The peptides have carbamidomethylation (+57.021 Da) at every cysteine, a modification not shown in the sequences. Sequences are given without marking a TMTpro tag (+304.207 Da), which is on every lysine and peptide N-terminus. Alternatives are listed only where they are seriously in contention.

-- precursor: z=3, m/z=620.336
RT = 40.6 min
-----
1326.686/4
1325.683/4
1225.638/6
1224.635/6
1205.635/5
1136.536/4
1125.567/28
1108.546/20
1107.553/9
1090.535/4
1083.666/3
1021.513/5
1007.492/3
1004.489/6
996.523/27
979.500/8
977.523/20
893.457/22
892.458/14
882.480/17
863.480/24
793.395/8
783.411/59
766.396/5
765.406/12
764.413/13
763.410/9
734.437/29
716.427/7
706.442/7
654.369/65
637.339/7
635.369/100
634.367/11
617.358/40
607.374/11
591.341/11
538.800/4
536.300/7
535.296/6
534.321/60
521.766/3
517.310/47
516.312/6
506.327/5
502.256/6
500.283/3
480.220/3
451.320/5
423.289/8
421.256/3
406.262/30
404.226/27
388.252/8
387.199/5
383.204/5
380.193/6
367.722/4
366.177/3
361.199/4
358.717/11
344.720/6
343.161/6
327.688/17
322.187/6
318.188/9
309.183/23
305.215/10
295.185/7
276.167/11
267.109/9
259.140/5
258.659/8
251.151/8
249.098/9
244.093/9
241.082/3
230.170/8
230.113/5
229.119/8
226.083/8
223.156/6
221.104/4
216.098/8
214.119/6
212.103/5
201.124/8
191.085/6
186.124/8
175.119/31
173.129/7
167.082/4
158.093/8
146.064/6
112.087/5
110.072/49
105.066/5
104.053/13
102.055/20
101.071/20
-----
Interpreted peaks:
175.119  y1
276.167  y2
404.226  y3
517.310  y4
654.369  y5
327.688  y5²⁺
783.411  y6
882.480  y7
996.523  y8
1125.567  y9
1224.635  y10
1325.683  y11
406.262  b1
534.321  b2
635.369  b3
734.437  b4
863.480  b5
977.523  b6
1205.635  b8
158.093  y1-NH3
259.140  y2-NH3
387.199  y3-NH3
500.283  y4-NH3
637.339  y5-NH3
765.406  y6-H2O
383.204  y6-H2O²⁺
979.500  y8-NH3
1107.553  y9-H2O
1108.546  y9-NH3
516.312  b2-H2O
617.358  b3-H2O
716.427  b4-H2O
506.327  a2
607.374  a3
706.442  a4
173.129  internal TV-CO
186.124  internal NV-CO
201.124  internal TV
212.103  internal QT-H2O
214.119  internal NV
216.098  internal EN-CO
223.156  internal HL-CO
226.083  internal EN-H2O
229.119  internal VE
230.113  internal QT
244.093  internal EN
249.098  internal EH-H2O
251.151  internal HL
267.109  internal EH
343.161  internal VEN
366.177  internal VEH
380.193  internal EHL
480.220  internal NVEH
101.071  imm. Q
102.055  imm. E
110.072  imm. H
112.087  imm. R-NH3
305.215  tag ion
1225.638  y10 iso1
1326.686  y11 iso1
Call: TQTVENVEHLQTR (prob. 99%)
Molecular formula: C72[13C]7H132N22[15N]2O27 | Theoretical neutral mass: 1857.9869 Da | Share of listed intensity explained: 77% | Bonds covered: 12 of 12 | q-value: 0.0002 | Species: Homo sapiens | Neutral mass: 1857.986 Da | Residues the ladder does not order: none

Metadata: Host proteins cross-linked to influenza A haemagglutinin were knocked down by siRNA in A549 cells, and the effect on the host proteome and on haemagglutinin glycosylation after infection was measured. Full proteome and glycopeptide-enriched samples were TMT-labelled, pooled and pre-fractionated before LC-MS/MS; these runs are full-proteome fractions of one TMT set. Conditions of this sample: organism: Homo sapiens; influenza A virus; strain: A549; material: cells; fraction: F13. For digestion, trypsin was used. How were the ions fragmented? By HCD.